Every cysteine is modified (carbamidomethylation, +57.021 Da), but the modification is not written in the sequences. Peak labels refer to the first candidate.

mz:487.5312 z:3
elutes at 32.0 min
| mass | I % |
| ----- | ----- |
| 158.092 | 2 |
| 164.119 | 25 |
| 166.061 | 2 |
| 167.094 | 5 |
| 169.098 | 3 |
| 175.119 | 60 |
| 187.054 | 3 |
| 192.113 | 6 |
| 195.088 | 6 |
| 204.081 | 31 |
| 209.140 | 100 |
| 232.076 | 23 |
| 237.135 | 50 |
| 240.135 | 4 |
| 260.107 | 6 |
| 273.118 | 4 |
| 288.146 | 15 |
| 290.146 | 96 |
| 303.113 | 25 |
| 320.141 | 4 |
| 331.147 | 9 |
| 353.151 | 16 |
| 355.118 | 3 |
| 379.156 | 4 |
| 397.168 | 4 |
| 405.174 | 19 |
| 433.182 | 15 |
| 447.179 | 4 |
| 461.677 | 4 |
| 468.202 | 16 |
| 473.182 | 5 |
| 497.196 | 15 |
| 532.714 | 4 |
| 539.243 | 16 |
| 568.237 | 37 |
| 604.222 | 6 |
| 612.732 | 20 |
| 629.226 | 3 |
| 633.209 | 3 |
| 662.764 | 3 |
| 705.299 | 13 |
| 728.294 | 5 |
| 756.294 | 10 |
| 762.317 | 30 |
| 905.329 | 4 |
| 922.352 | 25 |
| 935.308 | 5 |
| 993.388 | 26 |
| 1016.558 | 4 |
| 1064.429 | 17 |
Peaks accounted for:
- y1-NH3, 158.092
- int. GH-CO, 167.094
- y1, 175.119
- int. GH, 195.088
- int. CA-CO, 204.081
- a2, 209.140
- int. CA, 232.076
- b2, 237.135
- int. VC, 260.107
- y2-NH3, 273.118
- y2, 290.146
- int. CAA, 303.113
- int. VCA, 331.147
- y5²⁺, 353.151
- int. CGH, 355.118
- b3-H2O, 379.156
- b3, 397.168
- y3, 405.174
- b8²⁺, 447.179
- y7²⁺, 461.677
- b4, 468.202
- int. GHYD, 473.182
- y8²⁺, 497.196
- y9²⁺, 532.714
- b5, 539.243
- y4, 568.237
- y10-NH3²⁺, 604.222
- y10²⁺, 612.732
- y5, 705.299
- a7, 728.294
- b7, 756.294
- y6, 762.317
- y7-NH3, 905.329
- y7, 922.352
- y8, 993.388
- y9, 1064.429
Plausible peptides:
- HVCAACGHYDDR	99%
Formula: C58H85N21O20S2
Monoisotopic mass: 1459.5721 Da
Error: -0.2 ppm
Explained intensity: 88%
Cleavages seen: 10 of 11
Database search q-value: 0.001
Species: Ruegeria pomeroyi
Neutral mass: 1459.572 Da
Termini: one end was not made by the enzyme

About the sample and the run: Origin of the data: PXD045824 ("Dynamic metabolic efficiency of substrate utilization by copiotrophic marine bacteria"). Species in the dataset: Alteromonas macleodii and Ruegeria pomeroyi DSS-3. Sample details: strain: DSS-3; material: cells; medium: acetate. Enzyme used for proteolysis: trypsin. For these measurements the instrument was Orbitrap Fusion.